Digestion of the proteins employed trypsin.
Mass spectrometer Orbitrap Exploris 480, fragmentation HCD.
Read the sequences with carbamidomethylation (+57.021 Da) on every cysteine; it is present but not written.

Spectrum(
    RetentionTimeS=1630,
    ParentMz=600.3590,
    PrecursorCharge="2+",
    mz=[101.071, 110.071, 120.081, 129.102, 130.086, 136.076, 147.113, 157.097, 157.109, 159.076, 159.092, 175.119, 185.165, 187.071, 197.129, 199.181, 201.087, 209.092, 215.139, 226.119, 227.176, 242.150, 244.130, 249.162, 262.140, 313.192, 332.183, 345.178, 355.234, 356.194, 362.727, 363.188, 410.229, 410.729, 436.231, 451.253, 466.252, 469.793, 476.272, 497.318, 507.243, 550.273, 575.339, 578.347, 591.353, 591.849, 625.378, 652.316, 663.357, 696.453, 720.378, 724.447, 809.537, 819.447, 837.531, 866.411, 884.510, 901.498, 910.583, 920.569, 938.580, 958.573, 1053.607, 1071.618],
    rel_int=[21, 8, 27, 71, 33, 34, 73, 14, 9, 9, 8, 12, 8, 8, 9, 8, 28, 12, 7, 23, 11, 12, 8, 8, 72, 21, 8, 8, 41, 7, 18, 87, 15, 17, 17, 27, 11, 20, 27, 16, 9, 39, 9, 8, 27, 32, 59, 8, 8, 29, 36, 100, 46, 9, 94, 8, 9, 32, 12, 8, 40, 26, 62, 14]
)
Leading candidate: RQVLQVITDK
Estimated confidence: almost certain, 99%
Could also be: none close
Chemical formula: C52H94N16O16
Error: +0.1 ppm
Bond coverage: 6 of 9
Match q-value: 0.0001
Source protein: Large ribosomal subunit protein bL17 (rplQ, A0A2A2UJ92)
Position in protein: 64-73
Taxon: Streptomyces albidoflavus
Neutral mass: 1198.703 Da
Order not shown by the fragments: R1-L4
Explained peaks: 101.07 immonium Q | 129.10 y1-18 | 130.09 y1-17 | 147.11 y1 | 197.13 IT-18 internal | 215.14 IT internal | 242.15 LQ internal | 244.13 y2-18 | 262.14 y2 | 313.19 b5^2 | 345.18 y3-18 | 362.73 b6^2 | 363.19 y3 | 469.79 b8^2 | 476.27 y4 | 497.32 b4 | 575.34 y5 | 591.35 prec-18^2 | 591.85 prec-17^2 | 625.38 b5 | 696.45 a6 | 724.45 b6 | 809.54 a7 | 837.53 b7 | 910.58 a8 | 920.57 b8-18 | 938.58 b8 | 1053.61 b9